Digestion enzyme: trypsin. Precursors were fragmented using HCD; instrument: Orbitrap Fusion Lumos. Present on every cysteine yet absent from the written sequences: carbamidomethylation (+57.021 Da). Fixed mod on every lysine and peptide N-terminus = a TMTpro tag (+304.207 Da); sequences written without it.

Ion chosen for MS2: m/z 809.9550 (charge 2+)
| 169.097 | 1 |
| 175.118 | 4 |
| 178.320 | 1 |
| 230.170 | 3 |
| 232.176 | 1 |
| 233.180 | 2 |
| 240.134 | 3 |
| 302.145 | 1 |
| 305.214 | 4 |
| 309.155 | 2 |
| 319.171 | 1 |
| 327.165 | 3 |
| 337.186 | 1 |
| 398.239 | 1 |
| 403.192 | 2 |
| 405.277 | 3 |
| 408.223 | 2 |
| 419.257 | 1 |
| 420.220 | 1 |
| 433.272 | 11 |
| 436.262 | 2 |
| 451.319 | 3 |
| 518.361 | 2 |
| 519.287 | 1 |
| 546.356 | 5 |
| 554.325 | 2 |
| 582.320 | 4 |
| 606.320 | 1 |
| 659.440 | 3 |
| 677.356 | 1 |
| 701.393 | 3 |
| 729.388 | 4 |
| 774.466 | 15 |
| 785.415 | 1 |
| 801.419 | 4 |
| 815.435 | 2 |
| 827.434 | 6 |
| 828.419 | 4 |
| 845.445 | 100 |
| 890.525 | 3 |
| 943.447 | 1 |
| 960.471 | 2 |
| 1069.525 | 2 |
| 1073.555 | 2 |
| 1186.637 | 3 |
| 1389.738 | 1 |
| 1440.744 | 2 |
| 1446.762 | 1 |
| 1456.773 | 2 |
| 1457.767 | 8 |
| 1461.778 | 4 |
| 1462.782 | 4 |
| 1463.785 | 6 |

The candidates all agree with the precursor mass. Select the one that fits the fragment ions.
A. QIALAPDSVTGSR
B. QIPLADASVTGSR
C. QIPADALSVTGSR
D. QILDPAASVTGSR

QILDPAASVTGSR, listed as D. b and y ions with a match: 9 for A, 10 for B, 9 for C and 14 for D.

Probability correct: 0.99
Peak labels: 169.097 -> int(PA), 175.118 -> y1, 240.134 -> int(PAA), 302.145 -> y3-17, 305.214 -> whole tag, 319.171 -> y3, 327.165 -> int(PAAS), 403.192 -> y4-17, 405.277 -> a1, 420.220 -> y4, 433.272 -> b1, 518.361 -> a2, 519.287 -> y5, 546.356 -> b2, 606.320 -> y6, 659.440 -> b3, 677.356 -> y7, 774.466 -> b4, 827.434 -> y9-18, 828.419 -> y9-17, 845.445 -> y9, 943.447 -> y10-17, 960.471 -> y10, 1073.555 -> y11, 1186.637 -> y12